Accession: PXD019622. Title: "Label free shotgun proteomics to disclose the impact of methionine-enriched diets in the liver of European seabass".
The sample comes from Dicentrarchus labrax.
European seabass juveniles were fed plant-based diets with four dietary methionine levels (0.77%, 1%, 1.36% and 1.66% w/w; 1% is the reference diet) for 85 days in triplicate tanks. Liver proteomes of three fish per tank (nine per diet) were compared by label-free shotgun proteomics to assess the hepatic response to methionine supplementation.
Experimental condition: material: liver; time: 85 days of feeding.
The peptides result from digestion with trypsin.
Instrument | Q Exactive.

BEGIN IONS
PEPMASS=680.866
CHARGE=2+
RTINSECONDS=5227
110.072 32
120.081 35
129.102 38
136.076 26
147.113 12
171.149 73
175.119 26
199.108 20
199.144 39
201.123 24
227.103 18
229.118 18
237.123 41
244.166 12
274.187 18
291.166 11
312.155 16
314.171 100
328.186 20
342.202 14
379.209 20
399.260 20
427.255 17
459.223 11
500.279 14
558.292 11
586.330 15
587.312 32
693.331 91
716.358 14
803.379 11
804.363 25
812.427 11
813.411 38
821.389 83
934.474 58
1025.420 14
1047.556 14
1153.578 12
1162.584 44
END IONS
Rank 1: VVDLLQGQEGFR (confidence 99%)
Chemical formula: C60H97N17O19
Calculated mass: 1359.7147 Da
Explained intensity: 65%
Bonds covered: 7 of 11
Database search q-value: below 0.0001
Peak labels: immonium F = 120.081, a2 = 171.149, y1 = 175.119, b2 = 199.144, int DL-28 = 201.123, int DL = 229.118, b3 = 314.171, int VDL = 328.186, int DLL = 342.202, y3 = 379.209, a4 = 399.260, b4 = 427.255, y8-17^2+ = 459.223, y6 = 693.331, y7-18 = 803.379, y7-17 = 804.363, y7 = 821.389, y8 = 934.474, y9 = 1047.556, y10 = 1162.584